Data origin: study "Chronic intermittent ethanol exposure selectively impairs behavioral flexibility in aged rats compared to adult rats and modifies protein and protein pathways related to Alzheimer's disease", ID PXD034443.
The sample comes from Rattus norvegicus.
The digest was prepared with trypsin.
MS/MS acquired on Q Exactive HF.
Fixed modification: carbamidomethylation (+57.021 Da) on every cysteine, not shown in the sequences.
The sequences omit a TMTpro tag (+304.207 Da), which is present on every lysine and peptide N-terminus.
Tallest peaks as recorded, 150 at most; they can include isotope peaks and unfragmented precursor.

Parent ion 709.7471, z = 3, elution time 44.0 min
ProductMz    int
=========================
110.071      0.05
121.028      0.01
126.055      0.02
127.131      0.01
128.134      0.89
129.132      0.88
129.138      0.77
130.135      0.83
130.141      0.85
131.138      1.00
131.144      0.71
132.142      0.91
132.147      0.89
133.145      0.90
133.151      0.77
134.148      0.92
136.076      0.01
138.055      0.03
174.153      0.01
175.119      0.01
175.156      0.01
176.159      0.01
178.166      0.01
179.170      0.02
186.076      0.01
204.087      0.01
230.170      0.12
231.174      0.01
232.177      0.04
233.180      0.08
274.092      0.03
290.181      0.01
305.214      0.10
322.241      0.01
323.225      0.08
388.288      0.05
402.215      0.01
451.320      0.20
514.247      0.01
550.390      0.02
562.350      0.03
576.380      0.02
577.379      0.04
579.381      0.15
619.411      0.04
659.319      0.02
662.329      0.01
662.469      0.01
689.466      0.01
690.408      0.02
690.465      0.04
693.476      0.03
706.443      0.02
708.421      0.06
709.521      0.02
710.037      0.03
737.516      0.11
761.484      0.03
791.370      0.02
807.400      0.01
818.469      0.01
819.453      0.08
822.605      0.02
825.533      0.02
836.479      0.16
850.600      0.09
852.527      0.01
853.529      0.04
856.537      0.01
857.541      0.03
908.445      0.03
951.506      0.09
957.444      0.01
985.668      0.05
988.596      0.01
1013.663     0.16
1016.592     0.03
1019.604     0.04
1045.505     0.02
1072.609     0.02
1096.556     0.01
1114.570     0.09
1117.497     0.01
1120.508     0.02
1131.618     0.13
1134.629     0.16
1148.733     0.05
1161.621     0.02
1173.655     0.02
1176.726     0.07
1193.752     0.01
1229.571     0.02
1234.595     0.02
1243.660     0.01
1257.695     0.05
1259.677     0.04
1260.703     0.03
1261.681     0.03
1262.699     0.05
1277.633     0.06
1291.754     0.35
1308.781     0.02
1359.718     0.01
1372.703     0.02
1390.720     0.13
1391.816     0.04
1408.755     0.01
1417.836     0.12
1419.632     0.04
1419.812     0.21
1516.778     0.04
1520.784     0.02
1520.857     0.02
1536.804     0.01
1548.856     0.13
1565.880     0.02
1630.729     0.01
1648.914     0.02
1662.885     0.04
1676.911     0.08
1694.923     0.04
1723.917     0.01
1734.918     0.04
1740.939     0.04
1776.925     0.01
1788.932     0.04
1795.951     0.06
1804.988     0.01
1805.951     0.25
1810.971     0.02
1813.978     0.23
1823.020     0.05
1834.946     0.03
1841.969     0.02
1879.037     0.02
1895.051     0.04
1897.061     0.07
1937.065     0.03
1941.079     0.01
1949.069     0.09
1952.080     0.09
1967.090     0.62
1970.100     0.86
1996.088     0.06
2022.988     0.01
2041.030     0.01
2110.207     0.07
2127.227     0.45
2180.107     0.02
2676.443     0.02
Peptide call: KLYYDQEQK
Match confidence: confident
Calculated monoisotopic mass: 2126.2193 Da
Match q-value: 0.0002
Order not fixed by the main ion series: none
Peak annotations:
  127.131 reporter ion
  128.134 reporter ion
  129.132 reporter ion
  129.138 reporter ion
  130.135 reporter ion
  130.141 reporter ion
  131.138 reporter ion
  131.144 reporter ion
  132.142 reporter ion
  132.147 reporter ion
  133.145 reporter ion
  133.151 reporter ion
  134.148 reporter ion
  136.076 immonium Y
  305.214 whole tag
  451.320 y1+
  562.350 y2-NH3+
  579.381 y2+
  690.408 y3-H2O+
  737.516 b1+
  818.469 y4-H2O+
  819.453 y4-NH3+
  822.605 a2+
  836.479 y4+
  850.600 b2+
  951.506 y5+
  985.668 a3+
  1013.663 b3+
  1096.556 y6-H2O+
  1114.570 y6+
  1148.733 a4+
  1176.726 b4+
  1277.633 y7+
  1291.754 b5+
  1372.703 y8-H2O+
  1390.720 y8+
  1391.816 a6+
  1419.812 b6+
  1520.857 a7+
  1548.856 b7+
  1648.914 a8+
  1676.911 b8+
  2127.227 p+